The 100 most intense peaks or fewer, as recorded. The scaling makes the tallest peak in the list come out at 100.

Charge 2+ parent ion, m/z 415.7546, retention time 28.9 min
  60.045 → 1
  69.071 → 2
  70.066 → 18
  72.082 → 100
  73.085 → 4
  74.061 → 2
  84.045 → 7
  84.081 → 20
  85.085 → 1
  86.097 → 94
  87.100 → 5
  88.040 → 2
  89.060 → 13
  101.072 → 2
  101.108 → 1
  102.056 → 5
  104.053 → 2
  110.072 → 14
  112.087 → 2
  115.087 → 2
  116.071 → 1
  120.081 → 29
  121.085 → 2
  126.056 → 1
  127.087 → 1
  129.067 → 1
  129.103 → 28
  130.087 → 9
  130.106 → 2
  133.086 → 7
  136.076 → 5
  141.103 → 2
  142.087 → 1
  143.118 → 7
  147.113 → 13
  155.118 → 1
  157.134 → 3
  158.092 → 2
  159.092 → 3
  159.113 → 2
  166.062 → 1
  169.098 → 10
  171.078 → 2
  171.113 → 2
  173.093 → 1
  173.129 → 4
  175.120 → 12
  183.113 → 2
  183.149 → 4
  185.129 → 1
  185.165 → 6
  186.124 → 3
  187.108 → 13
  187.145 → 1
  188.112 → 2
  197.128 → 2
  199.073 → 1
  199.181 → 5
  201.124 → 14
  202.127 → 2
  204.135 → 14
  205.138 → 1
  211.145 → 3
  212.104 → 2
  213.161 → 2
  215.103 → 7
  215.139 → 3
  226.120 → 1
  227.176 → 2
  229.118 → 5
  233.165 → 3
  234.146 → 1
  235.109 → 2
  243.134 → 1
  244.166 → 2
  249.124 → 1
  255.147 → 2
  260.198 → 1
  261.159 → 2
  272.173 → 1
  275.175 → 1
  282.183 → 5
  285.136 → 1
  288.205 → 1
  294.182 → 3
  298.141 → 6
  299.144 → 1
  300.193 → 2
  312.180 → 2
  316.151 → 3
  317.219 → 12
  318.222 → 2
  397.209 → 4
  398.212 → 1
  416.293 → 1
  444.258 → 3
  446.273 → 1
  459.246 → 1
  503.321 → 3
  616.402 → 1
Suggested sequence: VDLSVLGK (confident)
Molecular formula: C37H67N9O12
Intensity explained: 64%
Bond coverage: 5 of 7
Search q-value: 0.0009
Fragment assignments: 147.11 y1; 204.14 y2; 317.22 y3; 503.32 y5; 616.40 y6; 215.10 b2; 129.10 y1-H2O; 130.09 y1-NH3; 186.12 y2-H2O; 397.21 b4-H2O; 187.11 a2; 300.19 a3; 143.12 LG-CO internal; 171.11 LG internal; 173.13 LS-CO internal; 183.11 LS-H2O internal; 185.17 VL-CO internal; 201.12 LS internal; 213.16 VL internal; 229.12 DL internal; 298.14 DLS-H2O internal; 316.15 DLS internal; 60.05 imm. S; 72.08 imm. V; 84.08 imm. K-NH3; 86.10 imm. L/I; 88.04 imm. D; 101.11 imm. K; 73.09 imm. V isotope; 85.09 imm. K-NH3 isotope; 87.10 imm. L/I isotope; 130.11 y1-H2O isotope; 188.11 a2 isotope; 202.13 LS internal isotope; 205.14 y2 isotope; 299.14 DLS-H2O internal isotope; 318.22 y3 isotope; 398.21 b4-H2O isotope

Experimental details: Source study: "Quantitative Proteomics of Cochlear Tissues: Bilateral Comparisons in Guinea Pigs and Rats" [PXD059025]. The study's record names Rattus norvegicus and Cavia porcellus. Sample conditions: run type: fraction series; material: cochlea (whole tissue); health: healthy; extract: SDS-PAGE in-gel trypsin digest; fraction: gel slice 4. Protease used: trypsin. Recorded with HCD fragmentation (instrument: Q Exactive).